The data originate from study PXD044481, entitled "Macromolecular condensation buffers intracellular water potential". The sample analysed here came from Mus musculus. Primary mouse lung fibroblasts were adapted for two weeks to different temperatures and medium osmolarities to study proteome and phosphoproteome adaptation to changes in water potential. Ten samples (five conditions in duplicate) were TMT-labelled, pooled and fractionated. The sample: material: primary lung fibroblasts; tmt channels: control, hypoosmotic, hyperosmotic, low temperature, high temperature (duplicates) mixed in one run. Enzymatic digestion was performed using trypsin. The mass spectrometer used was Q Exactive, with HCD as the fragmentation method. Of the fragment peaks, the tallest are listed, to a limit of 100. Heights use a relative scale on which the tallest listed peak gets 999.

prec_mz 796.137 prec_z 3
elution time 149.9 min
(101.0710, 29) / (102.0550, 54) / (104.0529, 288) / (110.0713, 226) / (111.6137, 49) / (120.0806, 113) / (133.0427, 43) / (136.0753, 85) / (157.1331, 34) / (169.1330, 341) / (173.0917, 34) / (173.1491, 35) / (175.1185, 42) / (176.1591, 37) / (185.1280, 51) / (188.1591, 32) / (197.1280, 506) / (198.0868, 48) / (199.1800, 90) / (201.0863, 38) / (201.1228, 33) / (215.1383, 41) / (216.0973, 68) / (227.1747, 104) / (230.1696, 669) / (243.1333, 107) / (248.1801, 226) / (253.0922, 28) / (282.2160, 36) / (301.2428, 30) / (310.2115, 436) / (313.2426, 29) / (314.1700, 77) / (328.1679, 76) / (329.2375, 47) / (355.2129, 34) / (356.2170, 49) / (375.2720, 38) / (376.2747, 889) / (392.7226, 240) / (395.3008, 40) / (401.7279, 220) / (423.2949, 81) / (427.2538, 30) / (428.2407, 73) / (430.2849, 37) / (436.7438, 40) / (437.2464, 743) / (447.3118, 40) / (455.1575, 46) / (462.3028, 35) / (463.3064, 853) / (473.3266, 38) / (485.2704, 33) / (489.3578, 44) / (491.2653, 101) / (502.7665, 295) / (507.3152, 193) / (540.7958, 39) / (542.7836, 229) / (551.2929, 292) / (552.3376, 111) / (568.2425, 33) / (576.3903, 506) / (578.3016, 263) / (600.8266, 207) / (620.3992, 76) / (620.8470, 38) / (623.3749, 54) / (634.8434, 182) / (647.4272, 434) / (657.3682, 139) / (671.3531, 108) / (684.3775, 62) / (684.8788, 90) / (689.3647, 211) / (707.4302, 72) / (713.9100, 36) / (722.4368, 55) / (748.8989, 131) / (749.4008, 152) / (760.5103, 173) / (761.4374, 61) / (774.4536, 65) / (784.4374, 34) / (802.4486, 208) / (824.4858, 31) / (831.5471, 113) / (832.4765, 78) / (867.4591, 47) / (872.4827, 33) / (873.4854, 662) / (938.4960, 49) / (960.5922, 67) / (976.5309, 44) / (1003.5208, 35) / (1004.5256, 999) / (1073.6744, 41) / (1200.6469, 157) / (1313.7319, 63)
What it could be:
#1 [TMT6plex]-SSSPTIAMPVLLEALALSK[TMT6plex]	99%
Modifications: a TMT 6/10/11-plex tag on the N-terminus and a TMT 6/10/11-plex tag on K19 | Elemental formula: C102[13C]8H190N22[15N]2O31S | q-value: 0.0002 | Organism: Mus musculus | Neutral mass: 2385.389 Da
Fragment matches: 102.06 -> imm(E) | 104.05 -> imm(M) | 230.17 -> cleaved tag | 310.21 -> int(PVL) | 314.17 -> int(LEA) | 328.17 -> int(MPV) | 356.22 -> int(LLE) | 376.27 -> y1+ | 423.29 -> int(PVLL) | 427.25 -> int(LLEA) | 463.31 -> y2+ | 491.27 -> b3+ | 552.34 -> int(PVLLE) | 576.39 -> y3+ | 623.37 -> int(PVLLEA) | 647.43 -> y4+ | 671.35 -> b5-H2O+ | 689.36 -> b5+ | 760.51 -> y5+ | 774.45 -> a6+ | 784.44 -> b6-H2O+ | 802.45 -> b6+ | 831.55 -> y6+ | 873.49 -> b7+ | 960.59 -> y7+ | 976.53 -> a8+ | 1004.53 -> b8+ | 1073.67 -> y8+ | 1200.65 -> b10+ | 1313.73 -> b11+